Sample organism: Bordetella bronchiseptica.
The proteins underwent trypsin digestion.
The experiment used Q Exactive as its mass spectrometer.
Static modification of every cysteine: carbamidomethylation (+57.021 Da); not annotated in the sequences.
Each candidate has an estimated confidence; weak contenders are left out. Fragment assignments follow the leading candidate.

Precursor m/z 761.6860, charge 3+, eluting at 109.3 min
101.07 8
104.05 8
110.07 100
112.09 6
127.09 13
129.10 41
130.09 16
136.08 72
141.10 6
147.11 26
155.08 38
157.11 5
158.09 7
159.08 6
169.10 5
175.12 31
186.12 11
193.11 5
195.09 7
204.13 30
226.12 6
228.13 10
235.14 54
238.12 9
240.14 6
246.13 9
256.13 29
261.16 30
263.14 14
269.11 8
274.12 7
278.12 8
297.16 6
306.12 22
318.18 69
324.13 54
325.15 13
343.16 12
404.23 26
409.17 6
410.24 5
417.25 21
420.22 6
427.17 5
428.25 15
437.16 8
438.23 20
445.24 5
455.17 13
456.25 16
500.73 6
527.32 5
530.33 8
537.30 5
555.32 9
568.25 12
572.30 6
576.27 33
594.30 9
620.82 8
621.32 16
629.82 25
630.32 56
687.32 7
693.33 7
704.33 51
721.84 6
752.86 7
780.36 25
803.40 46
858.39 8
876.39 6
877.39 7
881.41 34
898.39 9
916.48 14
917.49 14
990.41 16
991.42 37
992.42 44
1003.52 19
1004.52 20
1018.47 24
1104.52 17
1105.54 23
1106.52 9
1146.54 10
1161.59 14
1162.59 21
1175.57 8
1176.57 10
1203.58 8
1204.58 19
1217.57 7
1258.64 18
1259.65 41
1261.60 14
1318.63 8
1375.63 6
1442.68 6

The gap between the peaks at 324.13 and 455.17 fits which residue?
The spacing of 131.04 matches methionine (M), whose residue mass is 131.04.

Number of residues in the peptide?
The peptide has 21 residues.

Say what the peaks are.
175.12 → y1 +R
594.30 → y5
780.36 → y7 +GE
881.41 → y8 +T
1018.47 → y9 +H
1146.54 → y10 +Q
1217.57 → y11 +A
693.33 → y13++ +PA
1442.68 → y14 +G
721.84 → y14++
324.13 → b3 +EGH
455.17 → b4 +M
568.25 → b5 +L
898.39 → b8 +CLG
157.11 → y1-H2O
158.09 → y1-NH3
500.73 → y9-H2O++
306.12 → b3-H2O
437.16 → b4-H2O
159.08 → a2
427.17 → a4
226.12 → int(GPA)
240.14 → int(PAA)
297.16 → int(GPAA)
101.07 → Imm-Q
104.05 → Imm-M
110.07 → Imm-H
112.09 → Imm-R-NH3

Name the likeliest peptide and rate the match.
EGHMLCLGPAAQHTGEFNSAR - very strong, 99%
Likely also present: RGMVQGMDDIVGGGK [z=2] - y1 147.11, y2 204.13, y3 261.16, y4 318.18, y5 417.25, y6 530.33, b5 572.30, b9 990.41, y12 1175.57